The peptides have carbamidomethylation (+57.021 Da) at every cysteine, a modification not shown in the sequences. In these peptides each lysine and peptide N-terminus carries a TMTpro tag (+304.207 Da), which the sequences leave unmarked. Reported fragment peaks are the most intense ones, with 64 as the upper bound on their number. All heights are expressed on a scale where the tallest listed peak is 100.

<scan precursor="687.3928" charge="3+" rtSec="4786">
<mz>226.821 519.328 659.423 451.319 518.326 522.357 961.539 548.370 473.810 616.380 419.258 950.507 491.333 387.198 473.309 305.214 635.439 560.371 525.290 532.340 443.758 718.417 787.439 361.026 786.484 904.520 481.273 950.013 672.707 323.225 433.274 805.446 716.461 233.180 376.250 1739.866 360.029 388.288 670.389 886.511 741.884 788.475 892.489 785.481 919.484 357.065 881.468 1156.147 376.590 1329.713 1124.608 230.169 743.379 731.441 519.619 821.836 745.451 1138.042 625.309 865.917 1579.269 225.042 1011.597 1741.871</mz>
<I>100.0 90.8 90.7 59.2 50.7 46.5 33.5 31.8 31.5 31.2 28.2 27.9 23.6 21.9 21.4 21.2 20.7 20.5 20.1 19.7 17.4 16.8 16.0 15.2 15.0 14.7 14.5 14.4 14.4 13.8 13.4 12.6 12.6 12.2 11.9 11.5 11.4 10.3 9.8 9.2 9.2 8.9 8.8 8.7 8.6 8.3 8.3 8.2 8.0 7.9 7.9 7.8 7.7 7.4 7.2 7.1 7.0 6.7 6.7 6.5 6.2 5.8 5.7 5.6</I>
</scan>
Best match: QVWSVGYATELAK
Estimated probability: 0.99
Modifications: only the fixed ones
Formula: C83[13C]14H152N18[15N]4O26
Calculated mass: 2059.1599 Da
Error: -1.6 ppm
Share of listed intensity explained: 24%
Bonds covered: 10 of 12
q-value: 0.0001
Order not fixed by the main ion series: A8-E10
Interpreted peaks: 451.319 is y1, 522.357 is y2, 961.539 is b6, 305.214 is cleaved tag, 635.439 is y3, 532.340 is b2, 718.417 is b3, 787.439 is b4-H2O, 904.520 is b5, 433.274 is b1, 805.446 is b4, 886.511 is b5-H2O, 1124.608 is b7

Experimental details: The protease used was trypsin. Measurements were performed with Orbitrap Fusion Lumos as the instrument.